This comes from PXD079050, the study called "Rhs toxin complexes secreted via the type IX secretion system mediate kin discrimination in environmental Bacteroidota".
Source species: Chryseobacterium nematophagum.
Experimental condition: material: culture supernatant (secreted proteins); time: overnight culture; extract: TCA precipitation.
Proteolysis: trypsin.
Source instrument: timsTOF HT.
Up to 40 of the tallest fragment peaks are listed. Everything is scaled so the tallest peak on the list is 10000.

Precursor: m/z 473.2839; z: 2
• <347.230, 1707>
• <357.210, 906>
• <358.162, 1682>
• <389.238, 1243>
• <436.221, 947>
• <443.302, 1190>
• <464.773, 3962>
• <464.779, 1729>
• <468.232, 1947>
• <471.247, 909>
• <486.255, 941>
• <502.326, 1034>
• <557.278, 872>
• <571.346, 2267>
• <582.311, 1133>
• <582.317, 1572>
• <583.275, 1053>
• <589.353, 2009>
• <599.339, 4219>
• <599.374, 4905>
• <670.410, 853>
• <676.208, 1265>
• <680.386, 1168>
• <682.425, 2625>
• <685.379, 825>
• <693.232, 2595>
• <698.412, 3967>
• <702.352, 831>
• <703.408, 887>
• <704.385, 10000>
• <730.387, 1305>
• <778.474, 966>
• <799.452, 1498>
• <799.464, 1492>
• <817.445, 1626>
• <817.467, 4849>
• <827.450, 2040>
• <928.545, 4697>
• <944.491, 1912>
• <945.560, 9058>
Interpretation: KLN(+0.98)EIVTK
Certainty: almost certain, 99%
PTMs: deamidation on N3
Cleavages seen: 7 of 7
Source protein: OmpH family outer membrane protein (D1631_04805, A0A3M7LE65)
Position in protein: 123-130
Protein's organism: Chryseobacterium nematophagum
Observed mass: 944.553 Da
Order not shown by the fragments: none
Fragment assignments:
• <347.230, 1707> [y3]
• <357.210, 906> [b3]
• <358.162, 1682> [internal-LN(+0.98)E]
• <389.238, 1243> [unassigned]
• <436.221, 947> [unassigned]
• <443.302, 1190> [unassigned]
• <464.773, 3962> [precursor-NH3++]
• <464.779, 1729> [unassigned]
• <468.232, 1947> [unassigned]
• <471.247, 909> [internal-LN(+0.98)EI]
• <486.255, 941> [b4]
• <502.326, 1034> [unassigned]
• <557.278, 872> [unassigned]
• <571.346, 2267> [y5-H2O]
• <582.311, 1133> [b5-NH3]
• <582.317, 1572> [unassigned]
• <583.275, 1053> [unassigned]
• <589.353, 2009> [y5]
• <599.339, 4219> [b5]
• <599.374, 4905> [unassigned]
• <670.410, 853> [a6]
• <676.208, 1265> [unassigned]
• <680.386, 1168> [b6-H2O]
• <682.425, 2625> [unassigned]
• <685.379, 825> [unassigned]
• <693.232, 2595> [unassigned]
• <698.412, 3967> [b6]
• <702.352, 831> [unassigned]
• <703.408, 887> [unassigned]
• <704.385, 10000> [y6]
• <730.387, 1305> [unassigned]
• <778.474, 966> [unassigned]
• <799.452, 1498> [b7]
• <799.464, 1492> [unassigned]
• <817.445, 1626> [unassigned]
• <817.467, 4849> [y7]
• <827.450, 2040> [unassigned]
• <928.545, 4697> [unassigned]
• <944.491, 1912> [unassigned]
• <945.560, 9058> [precursor]